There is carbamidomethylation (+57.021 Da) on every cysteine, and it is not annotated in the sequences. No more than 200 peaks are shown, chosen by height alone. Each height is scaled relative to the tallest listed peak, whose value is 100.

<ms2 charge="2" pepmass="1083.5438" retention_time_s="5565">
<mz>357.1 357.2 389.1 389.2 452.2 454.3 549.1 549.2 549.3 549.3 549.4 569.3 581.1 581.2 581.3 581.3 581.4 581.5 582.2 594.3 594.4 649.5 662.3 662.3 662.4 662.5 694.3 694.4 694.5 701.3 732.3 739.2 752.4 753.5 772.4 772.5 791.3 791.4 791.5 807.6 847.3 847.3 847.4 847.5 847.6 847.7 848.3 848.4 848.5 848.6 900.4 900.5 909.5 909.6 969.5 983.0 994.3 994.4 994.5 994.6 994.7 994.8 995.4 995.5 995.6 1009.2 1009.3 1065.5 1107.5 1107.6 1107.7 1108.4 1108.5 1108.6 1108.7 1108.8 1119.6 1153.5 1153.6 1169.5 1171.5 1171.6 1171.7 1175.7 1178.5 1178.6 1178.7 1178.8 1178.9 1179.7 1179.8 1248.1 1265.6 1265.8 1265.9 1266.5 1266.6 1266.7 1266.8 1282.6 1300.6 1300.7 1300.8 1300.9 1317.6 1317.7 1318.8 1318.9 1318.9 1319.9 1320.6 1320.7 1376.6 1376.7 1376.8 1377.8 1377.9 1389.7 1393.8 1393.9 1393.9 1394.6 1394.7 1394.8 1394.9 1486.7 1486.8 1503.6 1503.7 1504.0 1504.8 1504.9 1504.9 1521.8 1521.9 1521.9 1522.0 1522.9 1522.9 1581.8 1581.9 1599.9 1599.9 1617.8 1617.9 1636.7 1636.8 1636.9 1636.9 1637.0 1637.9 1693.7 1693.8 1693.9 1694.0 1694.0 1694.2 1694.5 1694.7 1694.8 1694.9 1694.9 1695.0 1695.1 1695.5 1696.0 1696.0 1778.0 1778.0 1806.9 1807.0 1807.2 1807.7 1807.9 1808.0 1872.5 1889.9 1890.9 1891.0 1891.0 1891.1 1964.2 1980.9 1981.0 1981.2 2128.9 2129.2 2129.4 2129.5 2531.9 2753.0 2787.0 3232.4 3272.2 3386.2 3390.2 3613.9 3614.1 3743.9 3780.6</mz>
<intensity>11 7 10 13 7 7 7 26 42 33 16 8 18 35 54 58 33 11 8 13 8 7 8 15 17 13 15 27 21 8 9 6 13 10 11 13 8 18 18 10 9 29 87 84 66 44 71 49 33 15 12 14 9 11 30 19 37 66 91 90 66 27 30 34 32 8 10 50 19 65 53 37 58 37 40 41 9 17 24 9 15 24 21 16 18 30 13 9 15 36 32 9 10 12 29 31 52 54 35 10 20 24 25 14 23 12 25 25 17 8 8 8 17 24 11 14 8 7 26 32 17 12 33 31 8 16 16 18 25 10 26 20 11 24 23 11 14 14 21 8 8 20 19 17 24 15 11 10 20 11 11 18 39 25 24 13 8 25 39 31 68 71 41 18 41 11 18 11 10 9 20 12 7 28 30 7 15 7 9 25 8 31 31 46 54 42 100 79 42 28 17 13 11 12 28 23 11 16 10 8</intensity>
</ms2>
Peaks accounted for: 389.2 y3, 549.3 y4, 662.4 y5, 791.4 y6, 995.5 y8, 1108.8 y9, 1179.7 y10, 1266.7 y11, 1394.7 y12, 1694.9 y15, 1808.0 y16, 772.5 b8, 900.5 b9, 1171.6 b12, 1318.8 b13, 1504.8 b15, 1617.9 b16, 1778.0 b17, 1891.0 b18, 581.5 y10-H2O 2+, 1376.7 y12-H2O, 454.3 b5-H2O, 969.5 b10-H2O, 1153.6 b12-H2O, 1300.7 b13-H2O, 1486.7 b15-H2O, 1599.9 b16-H2O
Leading candidate: IASSIGDQQSALFGQ[Deamidated]LCLEK
Match confidence: high, 85%
Lower-ranked matches: IASSIGDQQSALFGQLCLEK via the M+1 peak, very low, 10%
Formula: C93H152N24O33S; Calculated mass: 2165.0674 Da; Bond coverage: 13 of 19; Protein match: Glycerol kinase (glpK, Q6MTY7); Location: 243-262; Observed mass: 2165.073 Da

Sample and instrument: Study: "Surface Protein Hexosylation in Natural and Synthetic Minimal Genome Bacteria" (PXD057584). Organisms in this study: Mycoplasmoides genitalium G37 and Mycoplasma mycoides subsp. capri str. GM12. Conditions of this sample: strain: JCVI-Syn3A; material: membrane-enriched cell fraction; genotype: synthetic minimal genome; medium: SP4 medium with 3 mg/mL maltose; time: stationary phase; extract: trypsin/Lys-C digest, C18 cleanup. Cleavage enzyme: trypsin. Source instrument: LTQ Orbitrap Velos Pro. Fragment m/z values are accurate only to about 0.5.